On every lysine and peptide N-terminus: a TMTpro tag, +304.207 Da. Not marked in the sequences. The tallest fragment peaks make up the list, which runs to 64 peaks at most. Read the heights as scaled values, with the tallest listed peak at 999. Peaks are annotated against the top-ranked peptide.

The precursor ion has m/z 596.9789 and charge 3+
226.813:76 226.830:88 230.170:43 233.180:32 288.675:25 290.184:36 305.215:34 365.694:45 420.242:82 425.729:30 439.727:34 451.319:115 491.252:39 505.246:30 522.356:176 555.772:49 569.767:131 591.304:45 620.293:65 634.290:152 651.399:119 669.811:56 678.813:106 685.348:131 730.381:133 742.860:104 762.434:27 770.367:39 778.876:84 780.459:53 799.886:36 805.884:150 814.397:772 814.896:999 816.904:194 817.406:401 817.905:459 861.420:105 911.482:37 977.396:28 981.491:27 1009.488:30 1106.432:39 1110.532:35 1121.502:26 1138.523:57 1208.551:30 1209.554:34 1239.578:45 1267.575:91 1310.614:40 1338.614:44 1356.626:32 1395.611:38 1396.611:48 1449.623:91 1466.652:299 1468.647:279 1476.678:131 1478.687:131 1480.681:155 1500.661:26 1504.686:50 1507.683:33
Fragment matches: [(288.675, "b2²⁺"), (305.215, "whole tag"), (365.694, "b4-NH3²⁺"), (420.242, "b1"), (439.727, "b5²⁺"), (451.319, "y1"), (505.246, "b6²⁺"), (522.356, "y2"), (569.767, "b7²⁺"), (591.304, "p-NH3³⁺"), (634.290, "b8²⁺"), (651.399, "y3"), (669.811, "b9²⁺"), (685.348, "y9²⁺"), (730.381, "b4-NH3"), (762.434, "y4-H2O"), (861.420, "b5-NH3"), (911.482, "y5"), (981.491, "a6"), (1009.488, "b6"), (1110.532, "a7"), (1121.502, "b7-NH3"), (1138.523, "b7"), (1239.578, "a8"), (1267.575, "b8"), (1310.614, "a9"), (1338.614, "b9")]
Ranked matches:
  DRNGMMEEAK: 99%
Matched intensity: 26% | Bond coverage: 7 of 9 | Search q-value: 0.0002 | Protein's organism: Bdellovibrio bacteriovorus | Order taken from the database: N3-M5

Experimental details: Origin (species): Bdellovibrio bacteriovorus HD100. Sample conditions: strain: HD100 and K-12 MG1655; material: cell pellet; genotype: wild type; medium: Ca/HEPES buffer. Protein digestion was performed with trypsin. What were the spectra measured on? Orbitrap Fusion Lumos.